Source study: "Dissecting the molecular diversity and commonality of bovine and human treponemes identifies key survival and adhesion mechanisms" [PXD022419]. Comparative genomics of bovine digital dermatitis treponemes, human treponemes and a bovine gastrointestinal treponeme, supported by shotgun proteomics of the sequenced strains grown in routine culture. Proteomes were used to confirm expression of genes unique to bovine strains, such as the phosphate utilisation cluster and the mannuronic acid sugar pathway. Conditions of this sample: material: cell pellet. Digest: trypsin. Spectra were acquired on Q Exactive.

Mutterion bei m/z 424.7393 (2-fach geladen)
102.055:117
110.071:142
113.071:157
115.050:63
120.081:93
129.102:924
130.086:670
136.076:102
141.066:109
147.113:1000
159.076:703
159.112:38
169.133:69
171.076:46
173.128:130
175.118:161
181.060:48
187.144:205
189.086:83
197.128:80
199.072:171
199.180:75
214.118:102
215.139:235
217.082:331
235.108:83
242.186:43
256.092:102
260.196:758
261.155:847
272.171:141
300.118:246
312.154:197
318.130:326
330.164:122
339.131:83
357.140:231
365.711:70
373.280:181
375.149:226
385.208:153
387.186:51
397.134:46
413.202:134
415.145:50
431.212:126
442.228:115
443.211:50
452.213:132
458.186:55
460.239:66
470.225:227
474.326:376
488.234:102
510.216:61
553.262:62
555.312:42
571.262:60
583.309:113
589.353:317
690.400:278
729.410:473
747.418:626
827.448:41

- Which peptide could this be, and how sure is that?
  TGTDTLLK (confidence 99%)

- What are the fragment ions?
  147.113 y1
260.196 y2
373.280 y3
474.326 y4
589.353 y5
690.400 y6
747.418 y7
159.076 b2
375.149 b4
129.102 y1-H2O
130.086 y1-NH3
242.186 y2-H2O
729.410 y7-H2O
141.066 b2-H2O
357.140 b4-H2O
458.186 b5-H2O
187.144 TL-CO internal
189.086 TD-CO internal
197.128 TL-H2O internal
199.072 TD-H2O internal
215.139 TL internal
217.082 TD internal
300.118 TDT-H2O internal
312.154 DTL-H2O internal
318.130 TDT internal
330.164 DTL internal
431.212 TDTL internal

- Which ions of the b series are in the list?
  b2 and b4.